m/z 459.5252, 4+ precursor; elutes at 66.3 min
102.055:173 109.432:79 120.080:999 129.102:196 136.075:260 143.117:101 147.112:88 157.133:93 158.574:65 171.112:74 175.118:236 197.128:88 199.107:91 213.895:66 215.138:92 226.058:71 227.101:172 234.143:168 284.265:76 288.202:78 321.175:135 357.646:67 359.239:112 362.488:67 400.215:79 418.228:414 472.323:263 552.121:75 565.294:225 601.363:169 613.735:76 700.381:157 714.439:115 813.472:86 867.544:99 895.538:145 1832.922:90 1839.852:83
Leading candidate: KRALIAGGGAPEIELALR
Confidence: strong
Other candidates: none
Modifications: none; Elemental formula: C81H143N25O23; Calculated mass: 1834.0789 Da; Error: -3.9 ppm; Explained intensity: 24%; Bond coverage: 7 of 17; Protein: T-complex protein 1 subunit delta (CCT4, P50991); Position in protein: 418-435; Observed mass: 1834.072 Da; Order taken from the database: K1-A10, P11-E12
Assignments: 102.055 [imm. E]; 175.118 [y1]; 288.202 [y2]; 359.239 [y3]; 472.323 [y4]; 601.363 [y5]; 714.439 [y6]; 867.544 [a10]; 895.538 [b10]
Probably mixed in: KLLEDTLFPSSK/3 at m/z 459.93, with 147.112 [y1]; 234.143 [y2]; 321.175 [y3]; 418.228 [y4]; 565.294 [y5]; 700.381 [b6]; 813.472 [b7]

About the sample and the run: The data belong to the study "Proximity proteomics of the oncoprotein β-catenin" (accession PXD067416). Derived from Homo sapiens. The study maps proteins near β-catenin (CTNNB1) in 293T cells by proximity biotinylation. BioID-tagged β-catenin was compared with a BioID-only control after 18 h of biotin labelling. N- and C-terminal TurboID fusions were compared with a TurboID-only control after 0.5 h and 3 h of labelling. Digestion enzyme: trypsin. Setup: LTQ Orbitrap Velos, HCD.